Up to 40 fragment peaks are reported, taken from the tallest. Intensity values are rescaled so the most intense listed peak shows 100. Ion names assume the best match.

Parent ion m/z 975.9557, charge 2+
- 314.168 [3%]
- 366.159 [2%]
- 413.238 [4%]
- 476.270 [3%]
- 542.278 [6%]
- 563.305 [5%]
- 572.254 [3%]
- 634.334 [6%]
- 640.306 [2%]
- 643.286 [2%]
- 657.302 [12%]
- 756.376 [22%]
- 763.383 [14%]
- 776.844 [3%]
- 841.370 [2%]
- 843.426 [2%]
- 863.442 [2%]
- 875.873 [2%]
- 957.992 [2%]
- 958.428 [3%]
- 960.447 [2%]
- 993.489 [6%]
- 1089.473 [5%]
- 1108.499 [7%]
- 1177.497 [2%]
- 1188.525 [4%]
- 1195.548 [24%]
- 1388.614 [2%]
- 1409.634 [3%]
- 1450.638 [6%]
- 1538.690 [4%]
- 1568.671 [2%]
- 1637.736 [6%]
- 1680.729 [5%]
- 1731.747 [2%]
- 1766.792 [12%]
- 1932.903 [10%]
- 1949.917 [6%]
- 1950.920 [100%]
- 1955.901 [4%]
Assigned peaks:
y4 476.27
y5 563.31
y6 634.33
y7 763.38
y9 993.49
y10 1108.50
y11 1195.55
y13 1409.63
y14 1538.69
y15 1637.74
y16 1766.79
b3 314.17
b4 413.24
b5 542.28
b6 657.30
b7 756.38
b8 843.43
b9 958.43
b10 1089.47
b11 1188.53
b13 1388.61
p 1950.92
Ranked matches:
  AIEVEDVSDMVEASDTLK (confidence 99%)
Formula: C81H135N19O34S
Cleavages seen: 13 of 17
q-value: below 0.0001
Protein match: Uncharacterized protein (PDIGIT_LOCUS15512, A0A9W4XZE3)
Precursor neutral mass: 1949.897 Da
Order not shown by the fragments: A1-I2, D15-K18

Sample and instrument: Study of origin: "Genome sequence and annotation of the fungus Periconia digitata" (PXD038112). organism=Periconia digitata. Conditions of this sample: strain: Y3 (CNCM I-4278); material: mycelium. Digestion of the proteins employed trypsin. The data come from timsTOF Pro.